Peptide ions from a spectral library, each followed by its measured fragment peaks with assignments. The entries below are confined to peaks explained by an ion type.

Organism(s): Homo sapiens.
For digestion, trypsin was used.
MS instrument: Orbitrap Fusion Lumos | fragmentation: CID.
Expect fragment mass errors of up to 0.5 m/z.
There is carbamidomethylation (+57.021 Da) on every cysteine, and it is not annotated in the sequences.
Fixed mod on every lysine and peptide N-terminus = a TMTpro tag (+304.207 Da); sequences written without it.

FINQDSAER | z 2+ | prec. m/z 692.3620
452.36	17	b1
462.26	92	y4
565.35	18	b2
679.46	6	b3
683.62	81	prec-H2O(2+)
819.47	15	y7
922.59	100	b5
923.76	5	b5 M+1
932.40	17	y8
1080.55	7	b7
1209.73	26	b8
Estimated probability: 0.99

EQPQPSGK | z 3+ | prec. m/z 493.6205
226.31	21	y1(2+)
346.87	100	y4(2+)
394.37	53	b4(2+)
459.37	8	y6(2+)
486.30	3	b6(2+)
487.76	48	prec-H2O(3+)
508.47	3	y2
562.45	27	b2
563.47	3	b2 M+1
595.41	2	y3
692.36	48	y4
693.55	8	y4 M+1
787.34	41	b4
788.35	9	b4 M+1
Estimated probability: 0.95

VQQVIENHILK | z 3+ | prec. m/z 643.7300
451.38	35	y1
452.29	11	y1 M+1
564.43	100	y2
626.89	72	b8(2+)
637.83	98	prec-H2O(3+)
677.53	28	y3
683.47	69	b9(2+)
739.99	23	b10(2+)
759.36	10	b4
Estimated probability: 0.95